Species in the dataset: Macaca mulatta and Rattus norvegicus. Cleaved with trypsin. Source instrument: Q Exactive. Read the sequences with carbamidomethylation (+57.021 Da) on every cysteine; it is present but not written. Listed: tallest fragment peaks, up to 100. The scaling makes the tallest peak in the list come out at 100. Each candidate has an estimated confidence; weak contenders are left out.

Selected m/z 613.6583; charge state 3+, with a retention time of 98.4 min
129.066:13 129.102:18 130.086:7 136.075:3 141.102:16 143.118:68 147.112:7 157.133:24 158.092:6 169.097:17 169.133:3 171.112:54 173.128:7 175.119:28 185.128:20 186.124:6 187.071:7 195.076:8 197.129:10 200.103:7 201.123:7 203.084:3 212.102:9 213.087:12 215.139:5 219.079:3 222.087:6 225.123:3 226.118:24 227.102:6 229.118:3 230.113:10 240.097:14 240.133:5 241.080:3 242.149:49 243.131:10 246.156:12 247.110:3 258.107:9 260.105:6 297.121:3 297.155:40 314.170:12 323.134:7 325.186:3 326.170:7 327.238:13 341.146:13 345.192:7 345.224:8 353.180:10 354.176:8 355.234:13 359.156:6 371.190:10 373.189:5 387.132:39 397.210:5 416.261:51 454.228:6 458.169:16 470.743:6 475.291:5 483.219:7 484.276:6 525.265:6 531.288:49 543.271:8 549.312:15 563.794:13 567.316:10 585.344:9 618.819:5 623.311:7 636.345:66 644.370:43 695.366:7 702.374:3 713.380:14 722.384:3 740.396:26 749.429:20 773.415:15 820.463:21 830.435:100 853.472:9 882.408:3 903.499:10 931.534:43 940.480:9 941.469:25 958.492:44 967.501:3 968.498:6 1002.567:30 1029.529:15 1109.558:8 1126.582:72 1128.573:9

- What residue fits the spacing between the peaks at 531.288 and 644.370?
  Subtraction gives 113.082, which matches the residue mass of leucine or isoleucine (L/I) (113.084).

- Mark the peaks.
  175.119 is y1 +R | 246.156 is y2 +A | 345.224 is y3 +V | 416.261 is y4 +A | 531.288 is y5 +D | 644.370 is y6 +L | 773.415 is y7 +E | 830.435 is y8 +G | 958.492 is y9 +Q | 1029.529 is y10 +A | 1126.582 is y11 +P | 563.794 is y11^2+ | 171.112 is b2 +AV | 242.149 is b3 +A | 355.234 is b4 +I | 484.276 is b5 +E | 713.380 is b7 +TQ | 158.092 is y1-NH3 | 940.480 is y9-H2O | 941.469 is y9-NH3 | 470.743 is y9-H2O^2+ | 1109.558 is y11-NH3 | 618.819 is y12-H2O^2+ | 567.316 is b6-H2O | 695.366 is b7-H2O | 143.118 is a2 | 327.238 is a4 | 141.102 is internal PA-CO | 157.133 is internal AI-CO | 169.097 is internal PA | 185.128 is internal AI | 187.071 is internal GE | 200.103 is internal AQ | 201.123 is internal LD-CO | 212.102 is internal TQ-H2O | 215.139 is internal IE-CO | 225.123 is internal IE-H2O | 226.118 is internal QP | 229.118 is internal LD | 230.113 is internal TQ | 243.131 is internal IE | 297.155 is internal QPA | 314.170 is internal AIE | 341.146 is internal ETQ-H2O | 354.176 is internal PAQG | 359.156 is internal ETQ | 483.219 is internal PAQGE

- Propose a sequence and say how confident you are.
  AVAIETQPAQGELDAVAR - 99%